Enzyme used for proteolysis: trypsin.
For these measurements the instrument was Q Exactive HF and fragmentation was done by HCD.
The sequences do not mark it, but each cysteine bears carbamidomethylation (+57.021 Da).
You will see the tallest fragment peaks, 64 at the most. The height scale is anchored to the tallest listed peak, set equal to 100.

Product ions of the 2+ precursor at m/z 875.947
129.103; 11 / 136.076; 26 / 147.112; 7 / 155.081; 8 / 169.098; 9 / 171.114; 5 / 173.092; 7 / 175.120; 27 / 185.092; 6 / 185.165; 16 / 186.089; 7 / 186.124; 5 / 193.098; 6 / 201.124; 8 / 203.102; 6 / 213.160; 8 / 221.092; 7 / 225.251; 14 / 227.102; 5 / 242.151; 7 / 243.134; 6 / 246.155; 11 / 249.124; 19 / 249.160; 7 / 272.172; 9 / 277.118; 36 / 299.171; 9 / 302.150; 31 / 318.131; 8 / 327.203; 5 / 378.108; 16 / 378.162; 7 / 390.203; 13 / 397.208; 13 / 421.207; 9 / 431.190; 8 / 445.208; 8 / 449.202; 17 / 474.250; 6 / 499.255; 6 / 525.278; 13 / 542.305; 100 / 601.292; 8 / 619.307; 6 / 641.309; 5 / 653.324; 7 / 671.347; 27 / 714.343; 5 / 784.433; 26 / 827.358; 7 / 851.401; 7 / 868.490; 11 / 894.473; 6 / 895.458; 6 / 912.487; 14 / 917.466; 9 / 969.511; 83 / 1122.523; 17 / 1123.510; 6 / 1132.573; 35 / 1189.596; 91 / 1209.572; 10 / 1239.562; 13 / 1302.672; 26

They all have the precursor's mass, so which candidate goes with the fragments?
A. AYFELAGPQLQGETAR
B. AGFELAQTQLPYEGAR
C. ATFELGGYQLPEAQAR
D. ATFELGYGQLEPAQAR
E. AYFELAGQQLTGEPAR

D; ATFELGYGQLEPAQAR. Series b and y, matched ions: 2 for A, 2 for B, 11 for C, 14 for D and 2 for E.

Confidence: 0.99
Labelled peaks: y_5 at 542.31, y_11 at 1189.60, y_9 at 969.51, internal FE at 277.12, y_10 at 1132.57, b_3-H2O at 302.15, y_1 at 175.12, y_6 at 671.35, Imm-Y at 136.08, y_12 at 1302.67, y_7 at 784.43, internal TF at 249.12, b_4 at 449.20, y_8 at 912.49, internal FEL at 390.20, y_5-NH3 at 525.28, y_2 at 246.16, b_11 at 1209.57, internal GQL at 299.17, a_4 at 421.21, internal PA at 169.10, b_2-H2O at 155.08, b_4-H2O at 431.19, b_6-H2O at 601.29, b_2 at 173.09, internal GQ at 186.09, internal QL at 242.15, internal GY at 221.09, y_8-NH3 at 895.46, b_6 at 619.31, internal GY-CO at 193.10, y_8-H2O at 894.47, internal EL at 243.13, internal EP at 227.10, internal LG at 171.11